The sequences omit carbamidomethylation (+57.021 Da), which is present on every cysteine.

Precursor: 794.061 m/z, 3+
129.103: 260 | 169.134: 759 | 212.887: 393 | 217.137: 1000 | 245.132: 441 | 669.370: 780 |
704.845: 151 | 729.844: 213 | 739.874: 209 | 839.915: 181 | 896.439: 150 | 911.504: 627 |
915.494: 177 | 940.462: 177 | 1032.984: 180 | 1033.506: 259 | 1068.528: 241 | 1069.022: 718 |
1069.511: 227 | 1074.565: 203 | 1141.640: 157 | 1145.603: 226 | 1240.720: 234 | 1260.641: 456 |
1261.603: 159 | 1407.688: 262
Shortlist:
1. IMAGESLEAAFDAYGGKPQPTAR, 99%
Mods: none; Chemical formula: C104H162N28O34S; Theoretical neutral mass: 2379.1529 Da; Explained intensity: 56%; Bonds covered: 11 of 22; Source protein: Carbamoyl phosphate synthase large chain (carB, Q57C24); Location: 952-974
Labelled peaks:
- y6+, 669.370
- y9+, 911.504
- y10+, 1074.565
- y11+, 1145.603
- y12+, 1260.641
- y13+, 1407.688
- y14++, 739.874
- y16++, 839.915
- y17++, 896.439
- y20++, 1032.984
- y21++, 1068.528
- b2+, 245.132
- a2+, 217.137

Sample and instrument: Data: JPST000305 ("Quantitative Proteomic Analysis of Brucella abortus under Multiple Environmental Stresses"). The sample was taken from Brucella abortus. Recorded for this sample: strain: 104-M; material: cells. Protease for the digest: trypsin. Spectra from Q Exactive.